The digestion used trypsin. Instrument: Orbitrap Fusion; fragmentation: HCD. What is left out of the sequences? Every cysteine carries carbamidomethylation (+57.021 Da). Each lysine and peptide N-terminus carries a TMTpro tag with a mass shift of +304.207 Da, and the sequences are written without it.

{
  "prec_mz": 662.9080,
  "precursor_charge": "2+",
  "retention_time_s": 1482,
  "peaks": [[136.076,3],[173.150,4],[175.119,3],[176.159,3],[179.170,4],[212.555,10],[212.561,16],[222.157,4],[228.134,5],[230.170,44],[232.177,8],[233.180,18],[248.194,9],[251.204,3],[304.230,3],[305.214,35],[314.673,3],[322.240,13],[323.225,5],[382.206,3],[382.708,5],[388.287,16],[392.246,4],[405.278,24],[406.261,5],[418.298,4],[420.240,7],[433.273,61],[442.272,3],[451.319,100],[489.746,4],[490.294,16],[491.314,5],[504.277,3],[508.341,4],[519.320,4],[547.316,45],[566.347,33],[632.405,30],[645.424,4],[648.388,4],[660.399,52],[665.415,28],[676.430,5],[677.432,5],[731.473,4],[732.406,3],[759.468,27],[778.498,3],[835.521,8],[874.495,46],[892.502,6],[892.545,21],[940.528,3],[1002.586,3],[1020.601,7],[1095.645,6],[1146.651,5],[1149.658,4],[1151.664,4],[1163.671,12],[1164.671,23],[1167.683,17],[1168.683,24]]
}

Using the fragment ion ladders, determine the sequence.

The precursor, m/z 662.9080 with charge state 2+, has neutral mass 1323.801 Da.

y ions: C-terminus first, starting mass water plus a proton (19.018):
y1 451.319: +432.301 = K(+304.21)
y2 566.347: +115.028 = D
y3 665.415: +99.068 = V
y4 778.498: +113.083 = L/I
y5 835.521: +57.023 = G
y6 892.545: +57.024 = G
Beyond the last y ion, up to the whole peptide (MH+): 432.26 = Q with the terminal +304.21

b ladder as read from the N-terminus, with a proton (1.007) as the base:
b1 433.273: +432.266 = Q with the terminal +304.21
b2 490.294: +57.021 = G
b3 547.316: +57.022 = G
b4 660.399: +113.083 = L/I
b5 759.468: +99.069 = V
b6 874.495: +115.027 = D
Delta mass, final b ion to full peptide (MH+ minus water): 432.30 = K(+304.21)

Matched to QGGIVDK, 1323.801 Da calc. Note that the steps do not separate L from I.

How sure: very strong
Assignments: y1 451.319, b1 433.273, b4 660.399, b6 874.495, b3 547.316, intact tag 305.214, y2 566.347, a4 632.405, y3 665.415, b5 759.468, a1 405.278, y6 892.545, b2 490.294, y5 835.521, int(GGI) 228.134, a5 731.473, y3-NH3 648.388, a3 519.320, y4 778.498